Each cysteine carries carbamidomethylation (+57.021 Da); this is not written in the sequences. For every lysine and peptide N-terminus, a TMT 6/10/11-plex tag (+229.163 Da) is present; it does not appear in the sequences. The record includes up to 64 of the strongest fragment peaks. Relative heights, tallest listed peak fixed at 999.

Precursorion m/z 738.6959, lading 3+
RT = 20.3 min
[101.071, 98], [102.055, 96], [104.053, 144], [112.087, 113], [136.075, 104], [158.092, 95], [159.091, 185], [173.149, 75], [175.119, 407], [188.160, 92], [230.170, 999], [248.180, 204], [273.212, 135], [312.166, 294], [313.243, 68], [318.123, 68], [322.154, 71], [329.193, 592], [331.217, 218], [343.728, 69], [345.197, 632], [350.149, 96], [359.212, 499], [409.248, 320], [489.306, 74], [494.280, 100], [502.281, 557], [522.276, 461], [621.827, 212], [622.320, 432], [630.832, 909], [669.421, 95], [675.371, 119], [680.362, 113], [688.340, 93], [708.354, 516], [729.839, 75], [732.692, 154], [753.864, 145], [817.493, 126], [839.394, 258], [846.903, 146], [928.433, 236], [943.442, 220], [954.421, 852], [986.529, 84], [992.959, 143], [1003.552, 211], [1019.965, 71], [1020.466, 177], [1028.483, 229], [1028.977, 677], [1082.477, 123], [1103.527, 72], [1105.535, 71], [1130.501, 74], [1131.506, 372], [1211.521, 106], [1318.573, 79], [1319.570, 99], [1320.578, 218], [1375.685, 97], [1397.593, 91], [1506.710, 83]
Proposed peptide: EYWMDQEGEMKPGR
Conf.: 99%
Other candidates: none
Modifications: only the fixed ones
Chemical formula: C91[13C]8H150N22[15N]2O29S2
Bond coverage: 11 of 13
Precursor neutral mass: 2213.066 Da
Marked peaks: {"Imm-Q": 101.071, "Imm-E": 102.055, "Imm-M": 104.053, "Imm-R-NH3": 112.087, "Imm-Y": 136.075, "y1-NH3": 158.092, "Imm-W": 159.091, "y1": 175.119, "whole tag": 230.170, "y3-NH3": 312.166, "internal YW-CO": 322.154, "y3": 329.193, "a1": 331.217, "y4 2+": 343.728, "internal YW": 350.149, "b1": 359.212, "y5 2+": 409.248, "internal MK": 489.306, "a2": 494.280, "y7 2+": 502.281, "b2": 522.276, "y9-H2O 2+": 621.827, "y9-NH3 2+": 622.320, "y9 2+": 630.832, "y4-NH3": 669.421, "internal GEMK": 675.371, "a3": 680.362, "y10 2+": 688.340, "b3": 708.354, "p-H2O 3+": 732.692, "y11 2+": 753.864, "y5": 817.493, "b4": 839.394, "y12 2+": 846.903, "y13 2+": 928.433, "b11 2+": 943.442, "b5": 954.421, "y7-NH3": 986.529, "y7": 1003.552, "b6": 1082.477, "b7": 1211.521, "y10": 1375.685, "b9": 1397.593, "y11": 1506.710}

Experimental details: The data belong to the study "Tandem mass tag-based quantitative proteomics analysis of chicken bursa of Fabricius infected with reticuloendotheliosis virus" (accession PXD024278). The sample analysed here came from Gallus gallus. Sample details: strain: specific-pathogen-free chicken; material: bursa of Fabricius; fraction: 5. Digestion: trypsin. Tandem mass spectra were obtained on Q Exactive Plus by means of HCD fragmentation.